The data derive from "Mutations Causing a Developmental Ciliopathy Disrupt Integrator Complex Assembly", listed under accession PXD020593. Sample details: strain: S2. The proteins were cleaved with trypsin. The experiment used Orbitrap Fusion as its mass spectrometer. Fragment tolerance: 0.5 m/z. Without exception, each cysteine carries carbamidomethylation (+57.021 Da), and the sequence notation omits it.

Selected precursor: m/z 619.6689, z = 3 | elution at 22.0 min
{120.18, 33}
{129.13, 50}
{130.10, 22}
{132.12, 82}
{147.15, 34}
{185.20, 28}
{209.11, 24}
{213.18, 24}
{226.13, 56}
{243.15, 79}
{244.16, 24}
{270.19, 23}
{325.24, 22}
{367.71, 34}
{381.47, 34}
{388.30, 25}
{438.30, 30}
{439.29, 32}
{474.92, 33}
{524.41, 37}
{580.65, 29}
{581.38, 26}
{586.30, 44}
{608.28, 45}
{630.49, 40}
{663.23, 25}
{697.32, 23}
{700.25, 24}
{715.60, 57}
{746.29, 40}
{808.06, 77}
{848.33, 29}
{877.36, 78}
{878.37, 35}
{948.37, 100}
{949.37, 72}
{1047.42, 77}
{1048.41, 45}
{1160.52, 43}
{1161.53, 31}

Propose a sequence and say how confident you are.
NQGQGLVIVAMQDDKIK
Conf.: 99%

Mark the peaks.
y1+ = 147.15 | y3+ = 388.30 | y7++ = 439.29 | y8++ = 474.92 | y9++ = 524.41 | y10++ = 580.65 | y11++ = 630.49 | b7+ = 697.32 | y13++ = 715.60 | y6+ = 746.29 | y15++ = 808.06 | y7+ = 877.36 | y7+ M+1 = 878.37 | y8+ = 948.37 | y8+ M+1 = 949.37 | y9+ = 1047.42 | y9+ M+1 = 1048.41 | y10+ = 1160.52 | y10+ M+1 = 1161.53